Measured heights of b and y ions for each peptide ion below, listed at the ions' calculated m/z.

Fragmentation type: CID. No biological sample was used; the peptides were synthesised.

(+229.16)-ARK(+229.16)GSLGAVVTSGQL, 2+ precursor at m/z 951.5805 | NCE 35
```
301.207,0.01 b(1)
457.308,0.01 b(2)
505.262,0.02 y(5)
564.866,0.05 b(7)^2+
600.385,0.22 b(8)^2+
604.330,0.02 y(6)
649.919,0.26 b(9)^2+
699.453,0.35 b(10)^2+
703.398,0.01 y(7)
723.430,0.05 y(13)^2+
749.977,0.28 b(11)^2+
793.493,0.11 b(12)^2+
801.480,0.02 y(14)^2+
814.566,0.05 b(3)
822.004,0.28 b(13)^2+
831.457,0.04 y(9)
871.588,0.18 b(4)
886.033,1.00 b(14)^2+
1071.704,0.05 b(6)
1128.725,0.04 b(7)
1199.762,0.04 b(8)
1298.831,0.15 b(9)
1397.899,0.10 b(10)
1445.853,0.01 y(13)
1498.947,0.02 b(11)
1601.954,0.02 y(14)
1643.000,0.02 b(13)
```

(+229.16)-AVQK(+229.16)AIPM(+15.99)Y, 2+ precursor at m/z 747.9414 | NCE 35
```
301.207,0.02 b(1)
329.117,0.03 y(2)
400.276,0.02 b(2)
426.169,0.41 y(3)
443.300,0.06 b(4)^2+
478.818,0.27 b(5)^2+
528.334,0.02 b(3)
535.360,1.00 b(6)^2+
539.253,0.02 y(4)
583.887,0.03 b(7)^2+
657.404,0.11 b(8)^2+
885.592,0.04 b(4)
956.629,0.14 b(5)
967.548,0.02 y(6)
1069.713,1.00 b(6)
1095.607,0.02 y(7)
1194.675,0.02 y(8)
```

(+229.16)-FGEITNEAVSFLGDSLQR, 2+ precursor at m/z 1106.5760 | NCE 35
```
377.239,0.11 b(1)
416.262,0.03 y(3)
434.260,0.09 b(2)
503.294,1.00 y(4)
563.303,0.60 b(3)
618.321,0.04 y(5)
675.342,0.20 y(6)
676.387,0.32 b(4)
777.434,0.18 b(5)
788.426,0.17 y(7)
891.477,0.20 b(6)
918.460,0.03 y(17)^2+
935.495,0.18 y(8)
1020.520,0.49 b(7)
1022.527,0.60 y(9)
1091.557,0.30 b(8)
1121.595,0.16 y(10)
1190.625,0.54 b(9)
1192.632,0.45 y(11)
1277.657,0.17 b(10)
1321.675,0.15 y(12)
1424.726,0.10 b(11)
1435.718,0.22 y(13)
1536.765,0.45 y(14)
1537.810,0.44 b(12)
1594.831,0.04 b(13)
1649.849,0.32 y(15)
1709.858,0.75 b(14)
1778.892,0.07 y(16)
1796.890,0.03 b(15)
1835.913,0.24 y(17)
1909.974,0.02 b(16)
```

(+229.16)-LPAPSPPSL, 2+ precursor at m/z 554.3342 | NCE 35
```
316.187,0.04 y(3)
343.254,0.10 b(1)
413.239,0.93 y(4)
500.271,0.02 y(5)
511.344,0.39 b(3)
597.324,0.28 y(6)
608.397,0.01 b(4)
695.429,1.00 b(5)
765.414,0.10 y(8)
```

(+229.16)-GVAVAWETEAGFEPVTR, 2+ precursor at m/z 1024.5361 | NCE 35
```
375.235,0.12 y(3)
386.260,0.31 b(2)
457.297,0.25 b(3)
472.288,0.75 y(4)
556.366,0.50 b(4)
601.330,0.25 y(5)
627.403,0.50 b(5)
746.857,0.19 y(13)^2+
796.391,0.19 y(14)^2+
805.420,0.44 y(7)
813.482,0.62 b(6)
831.910,0.25 y(15)^2+
876.457,0.62 y(8)
881.444,0.19 y(16)^2+
942.525,1.00 b(7)
1005.500,0.94 y(9)
1043.572,0.12 b(8)
1106.548,0.31 y(10)
1172.615,0.88 b(9)
1235.590,0.50 y(11)
1243.652,0.50 b(10)
1300.673,0.25 b(11)
1421.670,0.75 y(12)
1447.742,0.12 b(12)
1492.707,0.81 y(13)
1576.785,0.75 b(13)
1591.775,0.50 y(14)
1662.812,0.56 y(15)
1673.837,0.31 b(14)
1873.953,0.38 b(16)
```

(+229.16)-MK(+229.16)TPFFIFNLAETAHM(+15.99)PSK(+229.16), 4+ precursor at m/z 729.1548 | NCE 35
```
376.276,0.14 y(1)
410.262,0.05 b(3)^2+
422.731,0.05 y(5)^2+
463.308,0.05 y(2)
508.773,0.03 y(7)^2+
532.322,0.11 b(5)^2+
560.361,0.92 y(3)
605.857,0.16 b(6)^2+
608.813,0.03 y(9)^2+
662.399,0.27 b(7)^2+
665.355,0.08 y(10)^2+
666.683,0.03 y(15)^3+
699.034,0.08 y(16)^3+
707.396,0.35 y(4)
718.469,0.03 b(2)
735.933,0.46 b(8)^2+
785.420,1.00 b(16)^3+
792.954,0.43 b(9)^2+
795.911,0.03 y(12)^2+
819.516,0.03 b(3)
844.455,0.05 y(5)
849.496,0.35 b(10)^2+
851.803,0.03 y(18)^3+
852.453,0.05 y(13)^2+
885.015,0.16 b(11)^2+
949.536,0.30 b(12)^2+
1000.060,0.14 b(13)^2+
1016.540,0.05 y(7)
1035.578,0.14 b(14)^2+
```

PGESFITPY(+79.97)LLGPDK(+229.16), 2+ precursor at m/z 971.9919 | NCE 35
```
284.124,0.04 b(3)
371.156,0.04 b(4)
376.276,0.25 y(1)
491.303,0.03 y(2)
518.225,0.06 b(5)
557.791,0.01 y(7)^2+
588.355,0.11 y(3)
606.317,0.07 y(8)^2+
631.309,0.17 b(6)
645.377,0.28 y(4)
656.841,0.03 y(9)^2+
713.383,0.02 y(10)^2+
732.356,0.25 b(7)
758.461,0.10 y(5)
786.917,0.04 y(11)^2+
829.409,0.03 b(8)
830.433,0.03 y(12)^2+
871.545,0.11 y(6)
894.955,0.04 y(13)^2+
923.466,0.42 y(14)^2+
1072.439,0.02 b(9)
1114.575,0.08 y(7)
1185.523,0.04 b(10)
1211.627,1.00 y(8)
1298.607,0.07 b(11)
1312.675,0.67 y(9)
1355.628,0.04 b(12)
1425.759,0.08 y(10)
1452.681,0.02 b(13)
1567.708,0.05 b(14)
1572.828,0.01 y(11)
1788.902,0.02 y(13)
```

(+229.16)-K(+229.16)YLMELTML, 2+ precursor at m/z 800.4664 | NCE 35
```
497.812,0.04 b(4)^2+
562.333,0.33 b(5)^2+
587.428,0.03 b(1)
618.875,0.43 b(6)^2+
669.399,1.00 b(7)^2+
734.919,0.32 b(8)^2+
750.491,0.01 b(2)
863.576,0.03 b(3)
994.616,0.03 b(4)
1123.659,0.04 b(5)
1236.743,0.04 b(6)
1337.790,0.02 b(7)
```